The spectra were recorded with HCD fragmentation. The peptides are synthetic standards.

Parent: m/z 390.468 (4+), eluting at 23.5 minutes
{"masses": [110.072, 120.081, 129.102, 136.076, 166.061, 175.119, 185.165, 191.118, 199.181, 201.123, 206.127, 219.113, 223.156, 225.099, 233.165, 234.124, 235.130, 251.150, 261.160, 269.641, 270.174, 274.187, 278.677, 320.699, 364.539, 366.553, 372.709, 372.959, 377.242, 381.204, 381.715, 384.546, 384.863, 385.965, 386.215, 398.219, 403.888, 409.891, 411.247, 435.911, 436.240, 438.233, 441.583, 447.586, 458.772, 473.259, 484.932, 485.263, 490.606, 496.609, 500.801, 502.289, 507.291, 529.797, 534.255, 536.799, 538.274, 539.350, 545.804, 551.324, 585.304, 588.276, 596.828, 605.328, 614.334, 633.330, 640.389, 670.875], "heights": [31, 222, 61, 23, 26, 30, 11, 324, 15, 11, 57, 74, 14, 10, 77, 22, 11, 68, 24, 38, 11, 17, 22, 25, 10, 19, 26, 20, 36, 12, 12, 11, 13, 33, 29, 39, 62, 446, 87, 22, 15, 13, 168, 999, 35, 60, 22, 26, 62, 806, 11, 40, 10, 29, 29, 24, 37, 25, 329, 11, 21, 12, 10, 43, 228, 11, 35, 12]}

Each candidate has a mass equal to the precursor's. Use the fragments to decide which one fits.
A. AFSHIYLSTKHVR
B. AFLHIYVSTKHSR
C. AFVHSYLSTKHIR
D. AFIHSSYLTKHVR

Which one? D, AFIHSSYLTKHVR. The b and y ions that match come to 13 for A, 9 for B, 5 for C and 18 for D.

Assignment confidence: near certain, 99%
Peak assignments: immonium H at 110.072, immonium F at 120.081, immonium Y at 136.076, y1 at 175.119, a2 at 191.118, y3^2 at 206.127, b2 at 219.113, internal-IH-CO at 223.156, internal-HS at 225.099, internal-FI-CO at 233.165, b4^2 at 235.130, internal-IH at 251.150, internal-FI at 261.160, b5-H2O^2 at 269.641, y4^2 at 270.174, y2 at 274.187, y5^2 at 320.699, y12^4 at 372.709, y12^4 isotope at 372.959, y6^2 at 377.242, precursor-H2O^4 at 385.965, precursor-NH3^4 at 386.215, internal-FIH at 398.219, y10^3 at 409.891, y3 at 411.247, y11^3 at 447.586, y7^2 at 458.772, y12^3 at 496.609, y8^2 at 502.289, y9-H2O^2 at 536.799, b5-H2O at 538.274, y9^2 at 545.804, y10-H2O^2 at 605.328, y10^2 at 614.334, y5 at 640.389, y11^2 at 670.875